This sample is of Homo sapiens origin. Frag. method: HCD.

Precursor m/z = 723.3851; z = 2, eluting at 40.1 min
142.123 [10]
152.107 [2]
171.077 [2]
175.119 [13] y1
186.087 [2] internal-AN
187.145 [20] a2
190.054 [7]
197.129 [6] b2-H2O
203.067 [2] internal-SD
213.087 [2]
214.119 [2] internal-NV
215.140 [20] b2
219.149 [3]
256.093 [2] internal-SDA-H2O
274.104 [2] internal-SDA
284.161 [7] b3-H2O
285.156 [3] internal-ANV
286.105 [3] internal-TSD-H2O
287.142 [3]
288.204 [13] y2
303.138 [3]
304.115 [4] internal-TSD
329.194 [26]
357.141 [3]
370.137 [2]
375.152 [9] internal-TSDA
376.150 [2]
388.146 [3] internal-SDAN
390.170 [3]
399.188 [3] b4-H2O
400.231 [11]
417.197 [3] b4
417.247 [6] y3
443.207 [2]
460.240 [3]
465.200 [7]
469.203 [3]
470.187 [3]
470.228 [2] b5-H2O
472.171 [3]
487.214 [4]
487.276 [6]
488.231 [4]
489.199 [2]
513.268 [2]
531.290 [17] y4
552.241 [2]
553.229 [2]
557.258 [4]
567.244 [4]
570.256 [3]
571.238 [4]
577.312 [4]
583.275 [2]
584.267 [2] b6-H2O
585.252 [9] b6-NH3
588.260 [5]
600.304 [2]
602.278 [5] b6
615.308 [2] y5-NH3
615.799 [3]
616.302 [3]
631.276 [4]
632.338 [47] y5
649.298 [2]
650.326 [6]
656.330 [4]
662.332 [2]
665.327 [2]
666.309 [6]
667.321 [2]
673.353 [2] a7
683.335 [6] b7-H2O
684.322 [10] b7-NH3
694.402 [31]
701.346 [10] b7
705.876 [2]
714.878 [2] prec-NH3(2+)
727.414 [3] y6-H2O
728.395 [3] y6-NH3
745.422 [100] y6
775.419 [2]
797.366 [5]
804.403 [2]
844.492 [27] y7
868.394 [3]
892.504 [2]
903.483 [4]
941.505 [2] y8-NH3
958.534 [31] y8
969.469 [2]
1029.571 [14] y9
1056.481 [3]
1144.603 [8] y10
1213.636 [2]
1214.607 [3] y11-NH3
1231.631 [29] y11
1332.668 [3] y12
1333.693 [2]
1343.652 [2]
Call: ITSDANVLTNELR
How sure: confident, 99%
Close rivals: none
PTMs: none
Calculated mass: 1444.7522 Da
Precursor mass error: +2.4 ppm
Explained intensity: 65%
Bond coverage: 12 of 12
From protein: Proteasome subunit alpha type-4 (PSMA4, P25789)
Protein positions: 79-91